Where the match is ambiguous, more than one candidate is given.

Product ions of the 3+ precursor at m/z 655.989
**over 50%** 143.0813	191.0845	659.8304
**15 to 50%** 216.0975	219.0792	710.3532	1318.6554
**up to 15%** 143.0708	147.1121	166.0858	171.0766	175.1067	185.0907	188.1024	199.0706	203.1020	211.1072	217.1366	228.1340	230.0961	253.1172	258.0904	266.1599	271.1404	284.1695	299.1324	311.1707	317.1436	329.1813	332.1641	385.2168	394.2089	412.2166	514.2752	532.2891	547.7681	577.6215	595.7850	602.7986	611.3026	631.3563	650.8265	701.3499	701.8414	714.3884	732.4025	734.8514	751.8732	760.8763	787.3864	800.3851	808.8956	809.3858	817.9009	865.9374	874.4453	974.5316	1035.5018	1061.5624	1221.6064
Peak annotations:
147.1121 → y1
175.1067 → int TT-CO
185.0907 → int TT-H2O
188.1024 → int NT-CO
191.0845 → a2
203.1020 → int TT
216.0975 → int NT
219.0792 → b2
228.1340 → int LN
230.0961 → int PC(cam)-CO
258.0904 → int PC(cam)
266.1599 → y2-H2O
284.1695 → y2
299.1324 → int NTT-H2O
311.1707 → int LNT-H2O
317.1436 → int NTT
329.1813 → int LNT
332.1641 → b3
385.2168 → y3
514.2752 → y4-H2O
532.2891 → y4
602.7986 → y9-NH3++
611.3026 → y9++
631.3563 → y5
650.8265 → y10-H2O++
659.8304 → y10++
701.3499 → y11-H2O++
701.8414 → y11-NH3++
710.3532 → y11++
714.3884 → y6-H2O
732.4025 → y6
751.8732 → y12-H2O++
760.8763 → y12++
808.8956 → y13-H2O++
809.3858 → y13-NH3++
817.9009 → y13++
865.9374 → y14-NH3++
874.4453 → y14++
974.5316 → y7
1061.5624 → y8
1221.6064 → y9
1318.6554 → y10
First choice: SMLNTTPC(cam)SK(gg)TVFTHK (confidence 99%)
PTMs: carbamidomethylation on C8 and a diglycine remnant of ubiquitin on K10; Bonds covered: 14 of 15; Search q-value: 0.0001

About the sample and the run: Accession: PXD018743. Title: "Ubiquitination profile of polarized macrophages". organism=Mus musculus. Sample details: material: macrophages; treatment: lipopolysaccharide; extract: K-ε-GG ubiquitin remnant peptide enrichment. The peptides come from proteins digested with trypsin. Mass spectrometer Q Exactive, fragmentation HCD.